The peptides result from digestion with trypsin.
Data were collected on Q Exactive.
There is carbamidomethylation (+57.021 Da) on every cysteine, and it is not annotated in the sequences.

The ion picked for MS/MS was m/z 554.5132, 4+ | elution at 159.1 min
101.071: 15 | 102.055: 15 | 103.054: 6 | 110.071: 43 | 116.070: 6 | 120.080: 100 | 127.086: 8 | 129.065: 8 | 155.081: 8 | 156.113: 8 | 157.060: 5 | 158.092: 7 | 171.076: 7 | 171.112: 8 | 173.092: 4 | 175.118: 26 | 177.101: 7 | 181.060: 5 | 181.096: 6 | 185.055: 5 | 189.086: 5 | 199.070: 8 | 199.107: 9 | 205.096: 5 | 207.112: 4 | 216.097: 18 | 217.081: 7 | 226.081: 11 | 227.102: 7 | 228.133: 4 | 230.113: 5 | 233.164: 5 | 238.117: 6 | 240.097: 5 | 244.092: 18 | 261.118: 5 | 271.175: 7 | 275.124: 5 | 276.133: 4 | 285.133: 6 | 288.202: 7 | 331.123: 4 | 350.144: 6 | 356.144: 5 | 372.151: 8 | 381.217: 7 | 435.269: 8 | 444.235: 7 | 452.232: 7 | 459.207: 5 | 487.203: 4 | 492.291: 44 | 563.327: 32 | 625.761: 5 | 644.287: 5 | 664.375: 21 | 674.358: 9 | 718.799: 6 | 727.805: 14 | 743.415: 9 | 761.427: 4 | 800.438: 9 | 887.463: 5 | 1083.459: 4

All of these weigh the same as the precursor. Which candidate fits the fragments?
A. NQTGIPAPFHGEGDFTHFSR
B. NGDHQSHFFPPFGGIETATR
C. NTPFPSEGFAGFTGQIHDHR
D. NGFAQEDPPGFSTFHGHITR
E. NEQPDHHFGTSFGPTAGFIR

E, that is, NEQPDHHFGTSFGPTAGFIR. The b and y ions that match come to 1 for A, 1 for B, 2 for C, 1 for D and 12 for E.

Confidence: 99%
Explained peaks: y1 (175.118); y2 (288.202); y3 (435.269); y4 (492.291); y5 (563.327); y6 (664.375); y7 (761.427); y7++ (381.217); b2 (244.092); b3 (372.151); b11++ (625.761); b13++ (727.805); y1-NH3 (158.092); y2-NH3 (271.175); y7-H2O (743.415); y8-H2O (800.438); b2-H2O (226.081); b13-H2O++ (718.799); a2 (216.097); internal GP-CO (127.086); internal AG (129.065); internal GP (155.081); internal TS-H2O (171.076); internal PT-CO (171.112); internal TA (173.092); internal FG-CO (177.101); internal PT-H2O (181.096); internal TS (189.086); internal PT (199.107); internal FG (205.096); internal TAG (230.113); internal HH (275.124); internal AGF (276.133); internal HF (285.133); internal PDH (350.144); internal PDHH (487.203); imm(Q) (101.071); imm(E) (102.055); imm(H) (110.071); imm(F) (120.080)